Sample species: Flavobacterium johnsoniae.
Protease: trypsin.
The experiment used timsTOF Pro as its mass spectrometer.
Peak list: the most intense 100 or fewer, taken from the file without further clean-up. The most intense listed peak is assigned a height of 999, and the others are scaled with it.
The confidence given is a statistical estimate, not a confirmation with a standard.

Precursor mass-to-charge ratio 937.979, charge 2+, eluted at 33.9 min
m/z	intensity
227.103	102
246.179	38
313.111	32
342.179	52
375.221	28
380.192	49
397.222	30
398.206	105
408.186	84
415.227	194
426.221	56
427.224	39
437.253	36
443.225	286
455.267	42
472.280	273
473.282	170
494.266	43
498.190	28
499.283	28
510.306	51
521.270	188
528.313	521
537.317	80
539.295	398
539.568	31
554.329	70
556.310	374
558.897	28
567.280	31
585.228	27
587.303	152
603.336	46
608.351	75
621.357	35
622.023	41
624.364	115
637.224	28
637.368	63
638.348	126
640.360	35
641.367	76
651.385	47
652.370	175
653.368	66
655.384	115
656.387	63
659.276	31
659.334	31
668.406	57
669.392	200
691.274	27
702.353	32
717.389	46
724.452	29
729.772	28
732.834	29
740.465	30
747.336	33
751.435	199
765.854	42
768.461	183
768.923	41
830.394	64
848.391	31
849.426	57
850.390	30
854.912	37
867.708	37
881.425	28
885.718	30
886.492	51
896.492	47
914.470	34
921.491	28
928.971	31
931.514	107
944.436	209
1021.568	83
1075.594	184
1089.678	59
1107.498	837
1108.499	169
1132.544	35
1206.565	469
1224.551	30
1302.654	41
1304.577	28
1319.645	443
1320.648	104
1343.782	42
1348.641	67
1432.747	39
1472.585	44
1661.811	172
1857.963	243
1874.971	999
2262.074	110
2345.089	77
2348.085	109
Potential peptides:
1. ITNGGILVYNENDPEVK | 99%
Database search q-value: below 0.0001
Marked peaks: 246.179 is y2+; 342.179 is internal NGGI; 375.221 is y3+; 415.227 is a5+; 443.225 is b5+; 472.280 is y4+; 473.282 is y4+ isotope; 528.313 is a6+; 556.310 is b6+; 587.303 is y5+; 651.385 is b7-H2O+; 652.370 is b7-NH3+; 653.368 is b7-NH3+ isotope; 669.392 is b7+; 740.465 is a8+; 751.435 is b8-NH3+; 768.461 is b8+; 830.394 is y7+; 881.425 is y16++; 928.971 is parent-H2O++; 931.514 is b9+; 944.436 is y8+; 1107.498 is y9+; 1108.499 is y9+ isotope; 1206.565 is y10+; 1319.645 is y11+; 1320.648 is y11+ isotope; 1432.747 is y12+